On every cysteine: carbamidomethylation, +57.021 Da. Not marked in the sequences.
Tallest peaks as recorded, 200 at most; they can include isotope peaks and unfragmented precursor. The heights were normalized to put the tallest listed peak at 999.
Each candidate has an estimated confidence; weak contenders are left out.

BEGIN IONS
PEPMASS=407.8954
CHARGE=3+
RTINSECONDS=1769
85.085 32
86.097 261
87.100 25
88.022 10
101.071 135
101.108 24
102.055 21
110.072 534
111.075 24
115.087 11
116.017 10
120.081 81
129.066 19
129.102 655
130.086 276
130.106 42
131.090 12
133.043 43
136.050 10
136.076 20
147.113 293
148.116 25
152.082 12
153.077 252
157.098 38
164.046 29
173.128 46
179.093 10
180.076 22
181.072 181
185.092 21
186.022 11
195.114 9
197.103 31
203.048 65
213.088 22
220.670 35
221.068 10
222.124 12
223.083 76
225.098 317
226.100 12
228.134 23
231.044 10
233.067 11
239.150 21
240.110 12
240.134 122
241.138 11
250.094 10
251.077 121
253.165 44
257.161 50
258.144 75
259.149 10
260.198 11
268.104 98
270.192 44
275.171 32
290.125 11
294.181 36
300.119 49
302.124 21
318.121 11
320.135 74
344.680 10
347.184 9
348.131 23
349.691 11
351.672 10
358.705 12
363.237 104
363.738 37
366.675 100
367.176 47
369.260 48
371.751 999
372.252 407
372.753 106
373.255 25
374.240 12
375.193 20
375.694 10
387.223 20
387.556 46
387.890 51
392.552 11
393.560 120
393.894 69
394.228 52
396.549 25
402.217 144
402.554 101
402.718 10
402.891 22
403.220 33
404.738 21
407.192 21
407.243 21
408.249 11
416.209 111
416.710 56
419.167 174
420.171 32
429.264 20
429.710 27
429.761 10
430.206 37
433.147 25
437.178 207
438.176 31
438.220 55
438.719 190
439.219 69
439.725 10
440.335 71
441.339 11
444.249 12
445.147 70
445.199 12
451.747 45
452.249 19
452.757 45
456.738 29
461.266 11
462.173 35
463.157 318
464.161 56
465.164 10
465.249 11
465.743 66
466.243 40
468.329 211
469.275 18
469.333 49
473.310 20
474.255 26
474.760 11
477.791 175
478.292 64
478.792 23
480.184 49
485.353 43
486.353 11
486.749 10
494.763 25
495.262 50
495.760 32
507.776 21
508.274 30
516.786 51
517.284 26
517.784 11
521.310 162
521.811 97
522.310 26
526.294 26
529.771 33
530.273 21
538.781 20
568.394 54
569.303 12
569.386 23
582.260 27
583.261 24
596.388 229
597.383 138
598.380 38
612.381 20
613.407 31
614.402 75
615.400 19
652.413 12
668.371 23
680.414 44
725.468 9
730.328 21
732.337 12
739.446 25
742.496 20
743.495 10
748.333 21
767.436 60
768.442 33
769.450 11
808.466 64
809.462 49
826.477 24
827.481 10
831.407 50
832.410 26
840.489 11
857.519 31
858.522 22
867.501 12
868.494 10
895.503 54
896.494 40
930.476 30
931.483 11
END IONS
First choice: [Carbamyl]-HSPDLRVVQK
Chance of being right: 0.99
Mods: carbamylation on the N-terminus
Molecular formula: C52H88N18O16
Calculated mass: 1220.6626 Da
Precursor error: +1.5 ppm
Backbone bonds with an ion: 8 of 9
From protein: MAX gene-associated protein (MGA, Q8IWI9)
Species: Homo sapiens
Residues whose order the peaks leave open: L5-R6
Ion assignments: 86.097 L/I immonium, 87.100 L/I immonium 13C, 101.071 Q immonium, 101.108 K immonium, 110.072 H immonium, 111.075 H immonium 13C, 129.102 y1-18, 130.086 y1-17, 130.106 y1-18 13C, 131.090 y1-17 13C, 147.113 y1, 148.116 y1 13C, 153.077 a1, 157.098 int SP-28, 181.072 b1, 185.092 int SP, 213.088 int PD, 228.134 int VQ, 240.110 a2, 250.094 b2-18, 257.161 y2-18, 258.144 y2-17, 259.149 y2-17 13C, 268.104 b2, 270.192 int LR, 275.171 y2, 300.119 int SPD, 363.237 y6-17^2+, 363.738 y6-17^2+ 13C, 366.675 b6-17^2+, 367.176 b6-17^2+ 13C, 369.260 int LRV, 371.751 y6^2+, 372.252 y6^2+ 13C, 372.753 y6^2+ 13C2, 373.255 y6^2+ 13C3, 374.240 y3, 402.217 precursor-17^3+, 402.554 precursor-17^3+ 13C, 402.891 precursor-17^3+ 13C2, 416.209 b7-17^2+, 416.710 b7-17^2+ 13C, 429.264 y7^2+, 462.173 b4-18, 465.249 b8-18^2+, 465.743 b8-17^2+, 466.243 b8-17^2+ 13C, 468.329 int LRVV, 469.275 y8-17^2+, 469.333 int LRVV 13C, 473.310 y4, 474.255 b8^2+, 474.760 b8^2+ 13C, 477.791 y8^2+, 478.292 y8^2+ 13C, 478.792 y8^2+ 13C2, 480.184 b4, 521.310 y9^2+, 521.811 y9^2+ 13C, 522.310 y9^2+ 13C2, 529.771 b9-17^2+, 530.273 b9-17^2+ 13C, 612.381 y5-17, 680.414 int PDLRVV, 725.468 y6-17, 732.337 b6-17, 742.496 y6, 743.495 y6 13C, 831.407 b7-17, 832.410 b7-17 13C, 840.489 y7-17, 857.519 y7, 858.522 y7 13C, 930.476 b8-17, 931.483 b8-17 13C

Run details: The sample was taken from Homo sapiens. Recorded for this sample: strain: U2OS; treatment: hydroxyurea; time: 24 h; extract: His10-SUMO-2 conjugate purification (denaturing). The digesting enzyme was trypsin. For these spectra the fragmentation method was HCD.